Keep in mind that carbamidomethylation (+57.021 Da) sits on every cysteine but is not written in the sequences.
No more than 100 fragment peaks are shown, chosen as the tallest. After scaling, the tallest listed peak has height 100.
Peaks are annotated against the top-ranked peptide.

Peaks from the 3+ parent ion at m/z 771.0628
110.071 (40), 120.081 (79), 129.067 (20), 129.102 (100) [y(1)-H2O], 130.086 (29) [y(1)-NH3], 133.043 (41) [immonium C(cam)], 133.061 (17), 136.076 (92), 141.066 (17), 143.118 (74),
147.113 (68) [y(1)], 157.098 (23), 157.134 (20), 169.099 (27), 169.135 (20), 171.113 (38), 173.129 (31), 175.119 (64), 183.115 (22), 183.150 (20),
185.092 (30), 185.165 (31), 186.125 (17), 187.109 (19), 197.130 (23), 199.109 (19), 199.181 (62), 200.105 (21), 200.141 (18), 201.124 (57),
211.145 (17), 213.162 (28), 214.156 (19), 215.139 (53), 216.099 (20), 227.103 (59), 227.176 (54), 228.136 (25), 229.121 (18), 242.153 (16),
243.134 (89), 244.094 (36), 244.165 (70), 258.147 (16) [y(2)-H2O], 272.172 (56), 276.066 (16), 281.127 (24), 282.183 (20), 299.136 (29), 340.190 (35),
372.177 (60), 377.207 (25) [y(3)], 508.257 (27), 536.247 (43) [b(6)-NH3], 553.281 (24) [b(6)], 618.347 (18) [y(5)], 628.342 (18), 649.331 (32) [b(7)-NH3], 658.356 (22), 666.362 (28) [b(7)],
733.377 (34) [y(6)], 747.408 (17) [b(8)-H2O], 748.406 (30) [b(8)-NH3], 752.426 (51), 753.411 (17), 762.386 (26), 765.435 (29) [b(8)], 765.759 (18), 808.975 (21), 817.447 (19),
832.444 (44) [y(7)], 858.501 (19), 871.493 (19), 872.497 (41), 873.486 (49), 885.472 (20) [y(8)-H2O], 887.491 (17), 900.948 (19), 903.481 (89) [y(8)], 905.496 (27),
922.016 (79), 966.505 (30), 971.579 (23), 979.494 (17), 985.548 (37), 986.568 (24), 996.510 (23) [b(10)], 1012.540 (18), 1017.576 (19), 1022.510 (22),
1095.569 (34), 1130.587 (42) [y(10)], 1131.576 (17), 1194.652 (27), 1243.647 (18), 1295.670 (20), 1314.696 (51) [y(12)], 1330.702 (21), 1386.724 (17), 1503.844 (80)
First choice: QGNGPVLVCAPSNIAVDQLTEK at M+1
Certainty: 80%
Other contenders: QGNGPVLVCAPSN(deam)IAVDQLTEK (prob. 10%)
Either deamidation, or the instrument picked a heavier isotope.

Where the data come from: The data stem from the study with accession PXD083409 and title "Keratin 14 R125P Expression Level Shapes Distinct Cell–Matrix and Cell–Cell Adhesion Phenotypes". The biological material was derived from Homo sapiens. Sample details: material: integrin adhesion complexes from keratinocytes; time: 72 h culture; extract: DTBP-crosslinked integrin adhesion complex isolation, in-gel trypsin digestion. The proteins had been digested by trypsin. Data acquired on Q Exactive HF.